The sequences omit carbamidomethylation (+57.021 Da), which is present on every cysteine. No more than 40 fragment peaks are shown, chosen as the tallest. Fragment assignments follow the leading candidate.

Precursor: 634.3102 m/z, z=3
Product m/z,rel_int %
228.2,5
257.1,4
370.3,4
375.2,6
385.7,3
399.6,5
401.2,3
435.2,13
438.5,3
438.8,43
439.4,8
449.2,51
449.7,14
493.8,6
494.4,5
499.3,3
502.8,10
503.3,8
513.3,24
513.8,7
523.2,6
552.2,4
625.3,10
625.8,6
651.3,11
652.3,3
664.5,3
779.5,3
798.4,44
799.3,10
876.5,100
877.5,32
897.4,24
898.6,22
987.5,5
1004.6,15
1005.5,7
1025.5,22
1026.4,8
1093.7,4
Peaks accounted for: {"y6": 664.5, "y7": 779.5, "y8": 876.5, "y8²⁺": 438.8, "y9": 1004.6, "y9²⁺": 502.8, "y10²⁺": 552.2, "y11²⁺": 625.8, "b5": 523.2, "b6": 651.3, "b7": 798.4, "b8": 897.4, "b8²⁺": 449.2, "b9": 1025.5, "b9²⁺": 513.3, "y5-H2O": 499.3, "y9-NH3": 987.5, "y9-H2O²⁺": 493.8, "b6 M+1": 652.3, "b7 M+1": 799.3, "y8 M+1": 877.5, "y9 M+1": 1005.5, "b9 M+1": 1026.4}
Best hit: YAGACQFVQPDFSIIGK [90%]
Modifications: only the fixed ones | Elemental formula: C87H129N21O25S | Calculated mass: 1899.9189 Da | Mass error: -5.3 ppm | Backbone bonds with an ion: 7 of 16 | Source protein: Uncharacterized protein (AB1Y20_001295, A0AB34K7E0) | Order not fixed by the main ion series: Y1-C5, F12-K17

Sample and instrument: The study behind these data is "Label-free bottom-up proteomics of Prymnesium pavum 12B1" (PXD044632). Sample source (organism): Prymnesium parvum. Conditions of this sample: strain: 12B1; material: lyophilized cell pellet; extract: tryptic peptides (urea/SDS lysate). Protease used: trypsin. The instrument was Orbitrap Fusion, and the fragmentation method was CID. Low-resolution MS/MS; allow 0.5 m/z on fragment masses.